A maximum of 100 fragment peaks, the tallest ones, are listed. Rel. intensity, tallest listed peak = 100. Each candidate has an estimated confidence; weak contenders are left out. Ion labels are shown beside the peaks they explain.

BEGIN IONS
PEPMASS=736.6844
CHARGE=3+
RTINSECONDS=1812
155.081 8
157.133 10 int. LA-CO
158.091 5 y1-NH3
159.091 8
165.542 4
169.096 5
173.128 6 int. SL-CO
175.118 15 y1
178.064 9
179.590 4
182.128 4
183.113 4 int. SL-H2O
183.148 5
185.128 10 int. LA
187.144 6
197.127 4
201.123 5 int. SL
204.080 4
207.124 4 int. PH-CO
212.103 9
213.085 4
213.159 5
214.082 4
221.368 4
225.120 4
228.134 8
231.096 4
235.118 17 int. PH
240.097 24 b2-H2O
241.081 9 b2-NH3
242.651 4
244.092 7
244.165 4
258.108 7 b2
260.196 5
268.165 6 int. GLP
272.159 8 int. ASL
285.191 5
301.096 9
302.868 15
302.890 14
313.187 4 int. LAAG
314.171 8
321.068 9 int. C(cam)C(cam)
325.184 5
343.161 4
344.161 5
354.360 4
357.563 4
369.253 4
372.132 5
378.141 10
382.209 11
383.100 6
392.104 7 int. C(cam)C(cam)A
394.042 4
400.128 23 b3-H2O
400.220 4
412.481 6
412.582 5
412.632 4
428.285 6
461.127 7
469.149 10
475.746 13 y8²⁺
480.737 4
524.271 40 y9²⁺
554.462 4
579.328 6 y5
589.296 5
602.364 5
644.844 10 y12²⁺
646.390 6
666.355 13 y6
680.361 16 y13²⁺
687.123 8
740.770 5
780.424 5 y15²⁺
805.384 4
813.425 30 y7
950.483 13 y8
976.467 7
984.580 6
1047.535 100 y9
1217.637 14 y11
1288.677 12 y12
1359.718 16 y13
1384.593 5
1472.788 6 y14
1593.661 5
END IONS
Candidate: EQC(cam)C(cam)ASLAAGLPHFSSGLFR, probability 99%
Modifications: carbamidomethylation on C3 and carbamidomethylation on C4; Chemical formula: C95H146N28O29S2; Bonds covered: 12 of 19; From protein: Glycogen debranching enzyme (Agl, F8VPN4); Location: 1078-1097; Taxon: Mus musculus; Precursor neutral mass: 2207.031 Da

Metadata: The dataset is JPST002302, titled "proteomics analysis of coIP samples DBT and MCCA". In terms of species, the sample is from Mus musculus. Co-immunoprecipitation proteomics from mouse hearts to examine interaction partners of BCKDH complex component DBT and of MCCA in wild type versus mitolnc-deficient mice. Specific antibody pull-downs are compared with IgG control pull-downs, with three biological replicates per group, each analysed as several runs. Conditions of this sample: treatment: anti-MCCA antibody pull-down. Cleaved with trypsin. Instrument: Q Exactive; fragmentation: HCD.